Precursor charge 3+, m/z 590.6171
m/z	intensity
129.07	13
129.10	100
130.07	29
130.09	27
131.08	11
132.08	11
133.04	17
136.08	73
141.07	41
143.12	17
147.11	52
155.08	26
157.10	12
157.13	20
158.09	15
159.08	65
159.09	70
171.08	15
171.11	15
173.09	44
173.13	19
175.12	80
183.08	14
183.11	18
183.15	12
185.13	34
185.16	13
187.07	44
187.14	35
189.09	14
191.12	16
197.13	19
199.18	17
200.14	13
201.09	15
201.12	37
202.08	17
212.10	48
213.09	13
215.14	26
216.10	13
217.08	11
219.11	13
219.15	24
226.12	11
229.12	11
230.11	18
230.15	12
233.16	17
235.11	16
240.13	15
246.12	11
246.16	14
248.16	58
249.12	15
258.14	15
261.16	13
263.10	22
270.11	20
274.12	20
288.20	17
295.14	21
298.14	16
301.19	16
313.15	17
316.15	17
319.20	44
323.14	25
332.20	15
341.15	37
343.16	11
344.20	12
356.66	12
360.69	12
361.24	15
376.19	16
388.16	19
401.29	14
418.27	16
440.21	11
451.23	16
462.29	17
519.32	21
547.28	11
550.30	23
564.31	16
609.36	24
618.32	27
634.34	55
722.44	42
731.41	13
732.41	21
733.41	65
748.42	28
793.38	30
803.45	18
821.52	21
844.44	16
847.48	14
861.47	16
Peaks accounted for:
147.11	y(1)
248.16	y(2)
319.20	y(3)
418.27	y(4)
519.32	y(5)
634.34	y(6)
733.41	y(7)
861.47	y(8)
187.07	b(2)
129.10	y(1)-H2O
130.09	y(1)-NH3
230.15	y(2)-H2O
301.19	y(3)-H2O
201.12	y(4)-NH3²⁺
844.44	y(8)-NH3
159.08	a(2)
298.14	internal-VDT-H2O
316.15	internal-VDT
159.09	W immonium
Suggested sequence: GENSWFSTQVDTVATK (prob. 99%)
Modified residues: none
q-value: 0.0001
Species: Homo sapiens
Residues whose order the peaks leave open: G1-E2, N3-T8
Probably co-isolated: FDLALAATEAR (2+, m/z 589.32): y(1) 175.12, y(2) 246.16, b(2) 263.10, b(3) 376.19, y(5) 547.28, y(6) 618.32, y(7) 731.41

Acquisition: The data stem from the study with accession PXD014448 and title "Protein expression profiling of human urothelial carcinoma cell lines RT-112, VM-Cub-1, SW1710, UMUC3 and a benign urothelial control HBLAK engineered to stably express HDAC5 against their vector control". Sample from Homo sapiens. The enzyme used for digestion was trypsin. Instrument used: Q Exactive. Fragmentation used: HCD.